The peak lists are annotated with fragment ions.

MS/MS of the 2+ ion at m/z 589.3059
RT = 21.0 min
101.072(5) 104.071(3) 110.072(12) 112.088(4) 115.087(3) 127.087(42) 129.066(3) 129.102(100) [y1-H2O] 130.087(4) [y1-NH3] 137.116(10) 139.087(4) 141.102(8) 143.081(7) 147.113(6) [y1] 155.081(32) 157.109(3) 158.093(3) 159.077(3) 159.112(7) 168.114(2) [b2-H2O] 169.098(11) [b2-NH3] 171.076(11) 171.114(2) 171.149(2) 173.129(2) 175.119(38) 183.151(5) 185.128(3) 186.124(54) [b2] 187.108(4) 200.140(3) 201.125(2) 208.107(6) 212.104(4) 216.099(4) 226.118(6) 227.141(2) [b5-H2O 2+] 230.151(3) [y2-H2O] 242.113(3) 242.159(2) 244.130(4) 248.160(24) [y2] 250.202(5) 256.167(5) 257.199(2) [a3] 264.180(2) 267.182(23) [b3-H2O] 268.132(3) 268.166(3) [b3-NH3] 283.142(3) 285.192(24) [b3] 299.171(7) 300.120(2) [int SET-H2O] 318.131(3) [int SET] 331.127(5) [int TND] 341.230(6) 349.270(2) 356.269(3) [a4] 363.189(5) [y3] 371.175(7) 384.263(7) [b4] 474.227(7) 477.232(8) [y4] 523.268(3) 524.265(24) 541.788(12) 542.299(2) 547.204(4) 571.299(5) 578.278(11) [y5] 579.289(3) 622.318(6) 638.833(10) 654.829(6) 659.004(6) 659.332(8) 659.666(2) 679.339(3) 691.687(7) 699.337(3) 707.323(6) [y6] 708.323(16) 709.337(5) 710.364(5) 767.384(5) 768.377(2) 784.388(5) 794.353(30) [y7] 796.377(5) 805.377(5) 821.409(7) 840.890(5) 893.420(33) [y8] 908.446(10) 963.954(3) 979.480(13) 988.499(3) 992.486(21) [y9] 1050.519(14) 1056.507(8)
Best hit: GKVVSETNDTK
Reliability: firm
Molecular formula: C48H84N14O20
Precursor error: -1.2 ppm
From protein: Keratin, type I cytoskeletal 18 (KRT18, P05783)
Residues: 416-426
Protein's organism: Homo sapiens
Precursor neutral mass: 1176.597 Da

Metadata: Biological source: Homo sapiens. Recorded for this sample: material: breast tumour tissue (FFPE) spiked with super-SILAC mix. Fragmented using HCD.